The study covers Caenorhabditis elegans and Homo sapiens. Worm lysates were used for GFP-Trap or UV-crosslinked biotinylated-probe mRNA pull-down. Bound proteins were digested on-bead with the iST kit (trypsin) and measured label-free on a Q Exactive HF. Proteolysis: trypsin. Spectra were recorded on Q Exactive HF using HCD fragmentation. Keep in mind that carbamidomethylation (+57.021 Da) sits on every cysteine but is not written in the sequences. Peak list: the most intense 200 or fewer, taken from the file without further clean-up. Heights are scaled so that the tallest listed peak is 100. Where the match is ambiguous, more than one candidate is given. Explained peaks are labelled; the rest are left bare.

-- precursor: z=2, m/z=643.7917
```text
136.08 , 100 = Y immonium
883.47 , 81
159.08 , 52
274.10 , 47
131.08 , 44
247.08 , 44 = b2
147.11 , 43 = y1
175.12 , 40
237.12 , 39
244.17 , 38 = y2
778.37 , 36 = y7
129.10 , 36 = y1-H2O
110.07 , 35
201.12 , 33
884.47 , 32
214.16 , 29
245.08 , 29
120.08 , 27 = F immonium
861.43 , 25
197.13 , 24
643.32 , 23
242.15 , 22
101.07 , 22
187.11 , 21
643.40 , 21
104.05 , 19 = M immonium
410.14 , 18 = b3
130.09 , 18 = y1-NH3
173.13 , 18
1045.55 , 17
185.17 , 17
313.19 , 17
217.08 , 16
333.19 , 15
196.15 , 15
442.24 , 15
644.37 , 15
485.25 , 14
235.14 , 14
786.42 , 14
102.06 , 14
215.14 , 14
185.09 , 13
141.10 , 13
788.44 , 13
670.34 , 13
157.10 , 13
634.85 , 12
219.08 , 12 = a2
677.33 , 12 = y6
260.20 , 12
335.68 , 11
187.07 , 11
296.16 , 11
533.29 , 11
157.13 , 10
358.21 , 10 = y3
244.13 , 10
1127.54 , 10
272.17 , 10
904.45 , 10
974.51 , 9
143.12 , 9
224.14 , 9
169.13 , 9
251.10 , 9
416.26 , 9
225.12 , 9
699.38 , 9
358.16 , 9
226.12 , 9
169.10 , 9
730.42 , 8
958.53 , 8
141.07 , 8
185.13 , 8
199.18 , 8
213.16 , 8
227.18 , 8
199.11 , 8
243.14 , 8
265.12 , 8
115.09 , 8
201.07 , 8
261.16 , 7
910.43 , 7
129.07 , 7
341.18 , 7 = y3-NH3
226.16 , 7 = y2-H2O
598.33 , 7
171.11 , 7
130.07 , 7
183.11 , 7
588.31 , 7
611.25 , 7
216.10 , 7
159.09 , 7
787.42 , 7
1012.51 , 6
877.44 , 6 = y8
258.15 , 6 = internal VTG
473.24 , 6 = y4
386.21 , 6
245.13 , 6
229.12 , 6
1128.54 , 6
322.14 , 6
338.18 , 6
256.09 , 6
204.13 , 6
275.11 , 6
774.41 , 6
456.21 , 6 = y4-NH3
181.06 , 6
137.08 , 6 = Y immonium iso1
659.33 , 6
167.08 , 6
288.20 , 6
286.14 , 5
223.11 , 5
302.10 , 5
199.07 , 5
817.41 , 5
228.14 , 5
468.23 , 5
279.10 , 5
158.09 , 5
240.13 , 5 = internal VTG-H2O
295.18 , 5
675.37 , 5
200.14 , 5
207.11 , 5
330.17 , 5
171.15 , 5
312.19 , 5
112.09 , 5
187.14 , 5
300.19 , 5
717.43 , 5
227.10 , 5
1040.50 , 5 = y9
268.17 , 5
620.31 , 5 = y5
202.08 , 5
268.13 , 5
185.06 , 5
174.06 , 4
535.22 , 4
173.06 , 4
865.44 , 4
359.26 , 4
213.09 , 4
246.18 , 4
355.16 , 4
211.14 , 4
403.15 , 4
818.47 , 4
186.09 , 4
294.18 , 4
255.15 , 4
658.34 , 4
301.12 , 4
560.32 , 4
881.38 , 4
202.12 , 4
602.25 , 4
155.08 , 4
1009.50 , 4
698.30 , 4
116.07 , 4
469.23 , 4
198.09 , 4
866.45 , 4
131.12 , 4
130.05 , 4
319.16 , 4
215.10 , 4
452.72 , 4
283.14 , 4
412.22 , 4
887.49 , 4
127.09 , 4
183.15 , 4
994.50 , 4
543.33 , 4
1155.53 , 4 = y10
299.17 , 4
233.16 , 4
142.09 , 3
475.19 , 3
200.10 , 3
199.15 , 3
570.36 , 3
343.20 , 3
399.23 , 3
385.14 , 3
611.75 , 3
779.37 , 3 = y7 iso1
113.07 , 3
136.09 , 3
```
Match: MDYVTGFDNPK - 0.99
PTMs: none; Molecular formula: C57H83N13O19S; Theoretical neutral mass: 1285.5649 Da; Intensity explained: 22%; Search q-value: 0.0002; Protein match: Maestro heat-like repeat-containing protein family member 1 homolog (hpo-27, K8ERU3); Taxon: Caenorhabditis elegans; Neutral mass: 1285.569 Da; Order taken from the database: none